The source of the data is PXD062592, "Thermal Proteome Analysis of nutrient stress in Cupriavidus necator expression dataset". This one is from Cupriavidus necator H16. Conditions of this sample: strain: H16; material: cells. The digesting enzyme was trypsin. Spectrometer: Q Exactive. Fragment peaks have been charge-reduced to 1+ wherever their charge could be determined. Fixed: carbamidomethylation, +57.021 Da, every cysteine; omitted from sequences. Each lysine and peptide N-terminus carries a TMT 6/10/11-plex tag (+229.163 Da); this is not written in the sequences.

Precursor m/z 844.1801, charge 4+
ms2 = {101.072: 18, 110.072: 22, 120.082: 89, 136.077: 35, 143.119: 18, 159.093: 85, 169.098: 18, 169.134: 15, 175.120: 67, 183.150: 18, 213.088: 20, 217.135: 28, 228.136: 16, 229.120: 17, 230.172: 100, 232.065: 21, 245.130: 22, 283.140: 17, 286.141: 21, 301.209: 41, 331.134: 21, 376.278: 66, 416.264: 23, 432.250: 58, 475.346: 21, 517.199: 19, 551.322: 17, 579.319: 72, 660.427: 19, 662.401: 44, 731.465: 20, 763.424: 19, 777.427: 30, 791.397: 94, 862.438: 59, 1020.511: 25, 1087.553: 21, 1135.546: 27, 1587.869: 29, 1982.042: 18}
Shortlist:
  AMFPDAPFIPRPGQINAWDNEDFVAAVR | strong
Modifications: only the fixed ones
Molecular formula: C152[13C]4H230N39[15N]O42S
Precursor error: -0.1 ppm
Matched intensity: 70%
Cleavages seen: 11 of 27
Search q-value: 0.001
From protein: Hydrolase (H16_B1920, Q0JZX2)
Taxon: Cupriavidus necator
Measured neutral mass: 3372.691 Da
What each peak is:
y1 175.120
y4 416.264
y6 662.401
y7 777.427
y9 1020.511
y10 1135.546
b1 301.209
b2 432.250
b3 579.319
b5 791.397
b6 862.438
a3 551.322
internal AP 169.098
internal PD 213.088
internal FP-CO 217.135
internal IN 228.136
internal FP 245.130
internal PGQ 283.140
Imm-Q 101.072
Imm-F 120.082
Imm-W 159.093
whole tag 230.172